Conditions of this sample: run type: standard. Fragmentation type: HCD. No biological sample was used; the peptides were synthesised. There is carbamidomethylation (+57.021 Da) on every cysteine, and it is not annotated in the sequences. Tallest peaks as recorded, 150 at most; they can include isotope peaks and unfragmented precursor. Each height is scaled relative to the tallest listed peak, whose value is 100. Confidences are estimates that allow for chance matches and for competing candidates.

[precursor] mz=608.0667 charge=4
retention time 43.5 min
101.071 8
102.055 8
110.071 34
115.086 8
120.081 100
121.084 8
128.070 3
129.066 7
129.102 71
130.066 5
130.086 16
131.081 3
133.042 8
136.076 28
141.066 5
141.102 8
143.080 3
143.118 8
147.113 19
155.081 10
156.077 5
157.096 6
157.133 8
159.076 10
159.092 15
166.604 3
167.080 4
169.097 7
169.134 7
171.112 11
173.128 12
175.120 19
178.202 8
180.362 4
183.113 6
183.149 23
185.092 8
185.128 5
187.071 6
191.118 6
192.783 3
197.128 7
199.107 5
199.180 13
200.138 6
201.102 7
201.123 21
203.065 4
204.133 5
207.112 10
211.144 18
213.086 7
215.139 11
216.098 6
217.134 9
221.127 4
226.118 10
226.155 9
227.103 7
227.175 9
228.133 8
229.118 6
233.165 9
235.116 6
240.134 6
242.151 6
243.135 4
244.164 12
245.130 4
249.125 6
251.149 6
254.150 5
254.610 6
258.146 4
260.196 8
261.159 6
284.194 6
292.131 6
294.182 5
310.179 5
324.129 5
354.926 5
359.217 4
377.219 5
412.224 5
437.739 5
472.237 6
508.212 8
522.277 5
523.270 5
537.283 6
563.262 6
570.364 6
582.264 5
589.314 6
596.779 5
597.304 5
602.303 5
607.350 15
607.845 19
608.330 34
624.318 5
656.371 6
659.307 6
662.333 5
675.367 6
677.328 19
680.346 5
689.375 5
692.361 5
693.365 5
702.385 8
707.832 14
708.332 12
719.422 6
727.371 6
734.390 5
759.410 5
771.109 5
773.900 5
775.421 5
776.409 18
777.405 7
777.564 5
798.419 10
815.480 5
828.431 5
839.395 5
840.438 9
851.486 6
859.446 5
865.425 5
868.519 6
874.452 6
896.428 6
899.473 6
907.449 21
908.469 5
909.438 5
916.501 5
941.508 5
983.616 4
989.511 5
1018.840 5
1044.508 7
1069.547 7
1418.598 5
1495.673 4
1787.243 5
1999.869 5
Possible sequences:
  KLIQSLANFPSDAHMVACASLR (90%)
Modifications: only the fixed ones
Molecular formula: C105H173N31O31S2
Matched intensity: 23%
Measured neutral mass: 2428.238 Da
Assignments: imm Q (101.071), imm H (110.071), imm F (120.081), imm F 13C (121.084), imm C(cam) (133.042), b3-H2O++ (169.134), y1+ (175.120), b4-H2O++ (233.165), internal-DAH (324.129), internal-PSDAH (508.212), b5+ (570.364), y12++ (659.307), y13++ (707.832), y13++ 13C (708.332), y7+ (776.409), b8-NH3+ (851.486), b8+ (868.519), y8+ (907.449), y9+ (1044.508)